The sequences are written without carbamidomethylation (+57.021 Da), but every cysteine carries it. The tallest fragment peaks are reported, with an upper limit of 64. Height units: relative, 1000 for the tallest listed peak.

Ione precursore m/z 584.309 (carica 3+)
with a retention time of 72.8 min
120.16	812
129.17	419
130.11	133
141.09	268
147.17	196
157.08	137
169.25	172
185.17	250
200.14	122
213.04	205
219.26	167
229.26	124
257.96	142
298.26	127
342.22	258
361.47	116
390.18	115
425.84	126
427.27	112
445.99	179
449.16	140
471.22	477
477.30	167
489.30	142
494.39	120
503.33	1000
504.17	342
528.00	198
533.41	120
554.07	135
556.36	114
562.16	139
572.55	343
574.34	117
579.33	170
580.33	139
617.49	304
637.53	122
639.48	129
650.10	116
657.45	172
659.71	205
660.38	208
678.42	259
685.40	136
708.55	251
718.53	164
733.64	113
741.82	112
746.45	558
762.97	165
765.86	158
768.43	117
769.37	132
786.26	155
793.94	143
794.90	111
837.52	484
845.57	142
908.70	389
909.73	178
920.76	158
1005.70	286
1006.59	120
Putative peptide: KFPMLEPAEEFTLAK (prob. 99%)
Modifications: none
Chemical formula: C82H127N17O23S
Intensity explained: 41%
Cleavages seen: 8 of 14
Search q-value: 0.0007
Protein match: RNA polymerase sigma factor RpoH (rpoH, A0A1S1NZY0)
Protein positions: 23-37
Protein's organism: Methylorubrum extorquens
Stretches of unproven order: K1-L5, T12-A14
Assigned peaks:
120.16  imm. F
129.17  y1-H2O
147.17  y1
503.33  y9 2+
579.33  y5
617.49  b5
660.38  b11 2+
708.55  y6
718.53  a6
746.45  b6
837.52  y7
908.70  y8
909.73  y8 iso1
1005.70  y9
1006.59  y9 iso1

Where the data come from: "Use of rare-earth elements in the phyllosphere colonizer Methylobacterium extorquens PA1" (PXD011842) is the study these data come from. The sample material stems from Methylorubrum extorquens PA1. Proteolytic enzyme: trypsin. MS2 spectra: HCD, acquired on Orbitrap Fusion. Fragment masses are of low resolution, good to about 0.5 m/z.